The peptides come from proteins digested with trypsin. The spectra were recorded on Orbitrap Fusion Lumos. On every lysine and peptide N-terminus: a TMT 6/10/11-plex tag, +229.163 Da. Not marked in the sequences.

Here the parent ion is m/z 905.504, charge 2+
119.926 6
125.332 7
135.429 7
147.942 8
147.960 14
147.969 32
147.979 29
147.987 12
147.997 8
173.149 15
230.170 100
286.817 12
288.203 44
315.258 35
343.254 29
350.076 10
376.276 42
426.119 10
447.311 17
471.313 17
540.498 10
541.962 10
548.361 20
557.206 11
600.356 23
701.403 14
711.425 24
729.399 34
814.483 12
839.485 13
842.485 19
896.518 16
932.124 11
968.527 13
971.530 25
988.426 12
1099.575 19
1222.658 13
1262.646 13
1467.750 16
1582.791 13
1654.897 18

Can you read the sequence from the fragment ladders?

In neutral form, the 2+ precursor at m/z 905.504 has a mass of 1808.993 Da.

y ions in order from the C-terminus, measured from water plus a proton (19.018):
y1 376.276: +357.258 = K(+229.16)
y2 447.311: +71.035 = A
y3 548.361: +101.050 = T
y4 711.425: +163.064 = Y
y5 839.485: +128.060 = Q
y6 968.527: +129.042 = E
y ion 1467.750: +499.223 = a gap, not read here
MH+ minus the last y ion: 342.25 = L/I with the terminal +229.16

b series (read from the N-terminus; start 1.007, a proton):
b1 343.254: +342.247 = L/I with the terminal +229.16
b2 471.313: +128.059 = Q
b3 600.356: +129.043 = E
b4 729.399: +129.043 = E
b5 842.485: +113.086 = L/I
b6 971.530: +129.045 = E
b7 1099.575: +128.045 = Q
b8 1262.646: +163.071 = Y
Interval from the last b ion to the full peptide (MH+ less H2O): 529.34 = a gap, not read here

The matched peptide reads IQEELEQYTAK and has a calculated mass of 1808.993 Da. The masses do not tell L from I, so that choice is not read from the ladders.

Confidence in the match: very strong, 99%
Fragment annotation: tag ion = 230.170; a1 = 315.258; b1 = 343.254; y1 = 376.276; y2 = 447.311; b2 = 471.313; y3 = 548.361; b3 = 600.356; a4 = 701.403; y4 = 711.425; b4 = 729.399; a5 = 814.483; y5 = 839.485; b5 = 842.485; y6 = 968.527; b6 = 971.530; b7 = 1099.575; b8 = 1262.646; y10 = 1467.750